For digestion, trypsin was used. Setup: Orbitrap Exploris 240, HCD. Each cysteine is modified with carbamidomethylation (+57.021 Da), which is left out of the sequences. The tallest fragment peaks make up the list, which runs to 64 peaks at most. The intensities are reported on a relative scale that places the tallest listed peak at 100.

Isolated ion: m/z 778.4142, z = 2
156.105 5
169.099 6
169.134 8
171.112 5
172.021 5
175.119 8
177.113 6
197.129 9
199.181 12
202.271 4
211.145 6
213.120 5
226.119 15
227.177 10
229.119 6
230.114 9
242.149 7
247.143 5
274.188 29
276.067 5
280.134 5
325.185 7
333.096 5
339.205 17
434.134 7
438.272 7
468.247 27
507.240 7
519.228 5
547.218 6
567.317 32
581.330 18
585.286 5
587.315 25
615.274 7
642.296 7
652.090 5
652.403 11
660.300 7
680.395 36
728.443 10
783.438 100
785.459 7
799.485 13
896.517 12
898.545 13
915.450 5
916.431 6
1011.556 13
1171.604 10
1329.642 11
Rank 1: LLGTCDIPVPTDVR - secure
Molecular formula: C67H114N18O22S; Bond coverage: 7 of 13; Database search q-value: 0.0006; Neutral mass: 1554.814 Da; Order taken from the database: G3-C5, P8-V9, P10-D12
Annotated peaks:
175.12: y1
199.18: a2
227.18: b2
274.19: y2
434.13: int(GTCD)
587.32: y5
642.30: b6-H2O
660.30: b6
783.44: y7
896.52: y8
1011.56: y9
1329.64: y12